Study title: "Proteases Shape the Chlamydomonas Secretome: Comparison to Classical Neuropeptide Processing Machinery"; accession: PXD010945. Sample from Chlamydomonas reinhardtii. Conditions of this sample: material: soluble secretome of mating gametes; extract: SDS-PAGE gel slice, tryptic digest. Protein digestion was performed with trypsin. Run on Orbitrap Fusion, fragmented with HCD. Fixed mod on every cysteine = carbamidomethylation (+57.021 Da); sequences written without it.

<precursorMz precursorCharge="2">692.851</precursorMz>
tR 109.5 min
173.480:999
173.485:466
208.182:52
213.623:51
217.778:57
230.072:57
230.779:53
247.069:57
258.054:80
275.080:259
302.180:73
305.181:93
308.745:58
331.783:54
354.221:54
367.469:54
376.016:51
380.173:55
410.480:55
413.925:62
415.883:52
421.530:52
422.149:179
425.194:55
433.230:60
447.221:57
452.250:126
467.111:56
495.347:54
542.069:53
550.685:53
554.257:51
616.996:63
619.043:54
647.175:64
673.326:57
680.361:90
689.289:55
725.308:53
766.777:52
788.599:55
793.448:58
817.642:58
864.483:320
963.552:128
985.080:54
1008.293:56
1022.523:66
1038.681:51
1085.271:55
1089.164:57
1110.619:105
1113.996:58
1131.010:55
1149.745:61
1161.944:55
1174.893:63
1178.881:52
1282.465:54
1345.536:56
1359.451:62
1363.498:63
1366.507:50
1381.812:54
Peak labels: y3 +TGK (305.181), y4 +F (452.250), y6 +DI (680.361), y7 +I (793.448), y8 +A (864.483), y9 +V (963.552), y10 +F (1110.619), b2 +CN (275.080), b3 +F (422.149), b2-NH3 (258.054)
Hits:
* CNFVAIDIFTGK	very strong, 99%
Intensity explained: 25% | Backbone bonds with an ion: 7 of 11 | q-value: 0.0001 | From protein: Eukaryotic translation initiation factor 5A (CHLRE_02g097400v5, A8I297) | Neutral mass: 1383.687 Da